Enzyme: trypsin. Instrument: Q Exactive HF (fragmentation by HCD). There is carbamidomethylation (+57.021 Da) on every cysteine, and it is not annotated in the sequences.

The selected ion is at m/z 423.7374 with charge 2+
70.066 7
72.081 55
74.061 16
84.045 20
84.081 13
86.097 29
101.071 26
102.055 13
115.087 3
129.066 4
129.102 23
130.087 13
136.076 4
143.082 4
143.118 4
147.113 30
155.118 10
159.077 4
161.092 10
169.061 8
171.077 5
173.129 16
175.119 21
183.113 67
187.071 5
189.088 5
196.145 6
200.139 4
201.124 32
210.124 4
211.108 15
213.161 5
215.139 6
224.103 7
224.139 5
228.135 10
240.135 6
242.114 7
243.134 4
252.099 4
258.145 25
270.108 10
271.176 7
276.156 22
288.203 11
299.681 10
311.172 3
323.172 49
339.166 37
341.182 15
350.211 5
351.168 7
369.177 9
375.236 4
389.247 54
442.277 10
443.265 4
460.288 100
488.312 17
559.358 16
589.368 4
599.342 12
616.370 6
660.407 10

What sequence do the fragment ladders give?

Given a precursor m/z of 423.7374 and a charge of 2+, the neutral mass equals 845.460 Da.

y ladder (C-terminus first), start = water + proton (19.018):
y1 175.119: +156.101 = R
y2 288.203: +113.084 = L/I
y3 389.247: +101.044 = T
y4 460.288: +71.041 = A
y5 559.358: +99.070 = V
y6 660.407: +101.049 = T
Mass difference, last y ion to MH+: 186.06 = possibly W, or A + D, or E + G (order not shown)

Together the steps give <gap 186.06>TVATLR, with each open stretch written as its mass. Leu and Ile weigh the same, so both are written L.

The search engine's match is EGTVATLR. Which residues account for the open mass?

EG accounts for the 186.06 gap (calc. 186.064).
Peptide mass: 845.461 Da (calculated).

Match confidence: 0.99
Identified fragments: 175.12: y1 +R; 288.20: y2 +L; 389.25: y3 +T; 460.29: y4 +A; 559.36: y5 +V; 660.41: y6 +T; 187.07: b2 +EG; 271.18: y2-NH3; 442.28: y4-H2O; 443.27: y4-NH3; 350.21: y7-H2O 2+; 169.06: b2-H2O; 270.11: b3-H2O; 369.18: b4-H2O; 102.06: a1; 159.08: a2; 240.14: internal GTV-H2O; 258.15: internal GTV; 72.08: imm(V); 74.06: imm(T); 84.05: imm(E-H2O); 86.10: imm(L/I)